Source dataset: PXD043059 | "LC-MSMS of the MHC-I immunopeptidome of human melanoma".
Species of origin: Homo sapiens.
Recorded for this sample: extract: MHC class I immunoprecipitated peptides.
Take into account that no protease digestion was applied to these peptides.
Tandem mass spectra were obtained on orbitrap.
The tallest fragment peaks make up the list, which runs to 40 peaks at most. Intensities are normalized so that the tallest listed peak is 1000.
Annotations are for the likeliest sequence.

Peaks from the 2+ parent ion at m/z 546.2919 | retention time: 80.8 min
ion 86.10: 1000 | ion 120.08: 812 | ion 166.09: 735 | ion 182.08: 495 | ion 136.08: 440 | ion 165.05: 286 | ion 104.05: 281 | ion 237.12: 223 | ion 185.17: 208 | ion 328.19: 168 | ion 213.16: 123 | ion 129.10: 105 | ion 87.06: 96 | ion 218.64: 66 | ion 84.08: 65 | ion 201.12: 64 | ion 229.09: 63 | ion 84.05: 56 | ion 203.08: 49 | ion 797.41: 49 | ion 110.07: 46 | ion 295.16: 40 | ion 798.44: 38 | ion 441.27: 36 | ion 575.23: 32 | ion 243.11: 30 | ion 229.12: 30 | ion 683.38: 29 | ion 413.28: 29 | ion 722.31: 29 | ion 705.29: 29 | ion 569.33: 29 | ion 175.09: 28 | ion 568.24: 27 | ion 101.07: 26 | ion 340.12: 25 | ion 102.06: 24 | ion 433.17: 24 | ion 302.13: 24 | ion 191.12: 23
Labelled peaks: imm(L/I) 86.10, y1 182.08, imm(Y) 136.08, a2 185.17, b3 328.19, b2 213.16, imm(N) 87.06, int. LD-CO 201.12, int. NN 229.09, imm(Q-NH3) 84.05, b7 797.41, y2 295.16, b4 441.27, int. QN 243.11, int. LD 229.12, b6 683.38, a4 413.28, b5 569.33, imm(Q) 101.07
First choice: VLDIQNNLY - 0.99
Formula: C49H78N12O16
Calculated monoisotopic mass: 1090.5659 Da
Precursor mass error: +3.1 ppm
Share of listed intensity explained: 50%
Cleavages seen: 7 of 8
Protein: NF-kappa-B inhibitor epsilon (NFKBIE, O00221)
Species: Homo sapiens
Precursor neutral mass: 1090.569 Da
Order not shown by the fragments: V1-L2